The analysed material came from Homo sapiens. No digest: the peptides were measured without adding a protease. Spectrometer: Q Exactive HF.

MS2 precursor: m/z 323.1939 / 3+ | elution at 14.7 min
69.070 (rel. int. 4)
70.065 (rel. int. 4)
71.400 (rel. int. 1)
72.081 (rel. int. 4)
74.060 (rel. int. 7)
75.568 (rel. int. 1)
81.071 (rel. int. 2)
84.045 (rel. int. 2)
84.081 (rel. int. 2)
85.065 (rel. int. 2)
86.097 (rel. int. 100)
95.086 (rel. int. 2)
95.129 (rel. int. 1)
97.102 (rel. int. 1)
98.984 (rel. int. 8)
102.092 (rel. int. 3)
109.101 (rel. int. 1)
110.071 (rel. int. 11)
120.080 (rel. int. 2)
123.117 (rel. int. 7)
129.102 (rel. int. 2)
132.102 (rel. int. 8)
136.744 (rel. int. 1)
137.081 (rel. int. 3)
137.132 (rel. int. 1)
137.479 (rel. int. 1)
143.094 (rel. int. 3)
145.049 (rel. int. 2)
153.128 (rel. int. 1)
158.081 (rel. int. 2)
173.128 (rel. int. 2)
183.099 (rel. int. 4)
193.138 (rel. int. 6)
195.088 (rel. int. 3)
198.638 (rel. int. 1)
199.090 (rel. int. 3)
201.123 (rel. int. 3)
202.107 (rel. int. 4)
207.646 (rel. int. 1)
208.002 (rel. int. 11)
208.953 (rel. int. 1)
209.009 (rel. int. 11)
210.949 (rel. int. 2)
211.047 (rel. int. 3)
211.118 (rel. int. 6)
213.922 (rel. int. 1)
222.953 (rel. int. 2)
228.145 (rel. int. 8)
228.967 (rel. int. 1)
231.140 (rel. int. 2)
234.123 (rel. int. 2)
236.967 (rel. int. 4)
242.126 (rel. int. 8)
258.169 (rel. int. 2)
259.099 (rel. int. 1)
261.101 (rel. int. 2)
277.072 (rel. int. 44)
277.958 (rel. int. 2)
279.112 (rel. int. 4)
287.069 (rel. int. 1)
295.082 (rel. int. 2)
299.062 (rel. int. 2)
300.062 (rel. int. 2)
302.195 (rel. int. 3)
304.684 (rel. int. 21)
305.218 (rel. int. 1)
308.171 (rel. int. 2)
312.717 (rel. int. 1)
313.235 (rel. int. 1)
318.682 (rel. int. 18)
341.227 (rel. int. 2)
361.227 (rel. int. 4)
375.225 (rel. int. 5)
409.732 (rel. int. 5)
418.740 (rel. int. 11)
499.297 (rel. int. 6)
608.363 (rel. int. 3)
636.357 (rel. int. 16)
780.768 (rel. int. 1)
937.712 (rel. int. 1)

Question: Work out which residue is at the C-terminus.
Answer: Leucine or isoleucine (L/I).

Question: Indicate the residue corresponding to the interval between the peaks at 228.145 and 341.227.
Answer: Measured gap 113.082 versus residue mass 113.084: a match to leucine or isoleucine (L/I).

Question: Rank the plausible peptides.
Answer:
1) ARLTGHLSL	0.99

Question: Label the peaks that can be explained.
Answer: {"imm(T)": 74.060, "imm(L/I)": 86.097, "imm(H)": 110.071, "y1": 132.102, "internal GH": 195.088, "y2-H2O": 201.123, "b2-NH3": 211.118, "b2": 228.145, "internal GHL": 308.171, "a3": 313.235, "b6(2+)": 318.682, "b3": 341.227, "b7(2+)": 375.225, "b8-H2O(2+)": 409.732, "b8(2+)": 418.740, "b5": 499.297, "a6": 608.363, "b6": 636.357}